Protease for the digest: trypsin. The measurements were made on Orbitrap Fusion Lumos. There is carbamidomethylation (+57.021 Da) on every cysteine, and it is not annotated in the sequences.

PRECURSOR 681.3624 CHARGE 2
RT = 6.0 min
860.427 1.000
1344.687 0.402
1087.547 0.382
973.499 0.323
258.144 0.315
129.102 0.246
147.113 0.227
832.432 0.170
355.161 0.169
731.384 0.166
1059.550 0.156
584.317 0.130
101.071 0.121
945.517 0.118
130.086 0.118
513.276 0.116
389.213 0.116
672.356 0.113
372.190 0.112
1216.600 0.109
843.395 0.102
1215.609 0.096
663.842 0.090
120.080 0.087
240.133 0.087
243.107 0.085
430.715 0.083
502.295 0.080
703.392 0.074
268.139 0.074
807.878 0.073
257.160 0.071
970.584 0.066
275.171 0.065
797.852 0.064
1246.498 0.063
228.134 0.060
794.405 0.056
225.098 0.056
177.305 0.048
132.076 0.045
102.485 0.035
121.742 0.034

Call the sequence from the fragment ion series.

The precursor has m/z 681.3624 and charge 2+, which gives a neutral mass of 1360.710 Da.

y series, C-terminal end first, starting from the mass of water plus a proton (19.018):
y1 147.113: +128.095 = K
y2 275.171: +128.058 = Q
y3 389.213: +114.042 = N
y4 502.295: +113.082 = L/I
How far from the last y ion to MH+? 859.42 = a gap, left open

b ladder, starting at 1.007 for a proton, read from the N-terminus:
b(n) 513.276: +512.269 = a gap, left open
b(n) 584.317: +71.041 = A
b(n) 731.384: +147.067 = F
b(n) 860.427: +129.043 = E
b(n) 973.499: +113.072 = L/I
b(n) 1087.547: +114.048 = N
b(n) 1215.609: +128.062 = Q
From the last b ion to the whole peptide (MH+, less water): 128.10 = K

Combined: [gap 512.269]AFELNQK. These steps give only the mass of each gap. L stands for leucine or isoleucine, which have the same mass.

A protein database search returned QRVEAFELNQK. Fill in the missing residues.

512.269: QRVE, 512.271 by calculation
Whole peptide: calculated 1360.710 Da, measured 1360.710.

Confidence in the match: 98%
Peak labels: 101.071 is a1; 120.080 is imm F; 129.102 is y1-H2O; 130.086 is y1-NH3; 147.113 is y1; 228.134 is int LN; 243.107 is int NQ; 257.160 is y2-H2O; 258.144 is y2-NH3; 268.139 is b2-NH3; 275.171 is y2; 372.190 is y3-NH3; 389.213 is y3; 430.715 is b7^2+; 502.295 is y4; 513.276 is b4; 584.317 is b5; 672.356 is parent-H2O^2+; 731.384 is b6; 832.432 is a7; 843.395 is b7-NH3; 860.427 is b7; 945.517 is a8; 973.499 is b8; 1059.550 is y9-H2O; 1087.547 is b9; 1215.609 is b10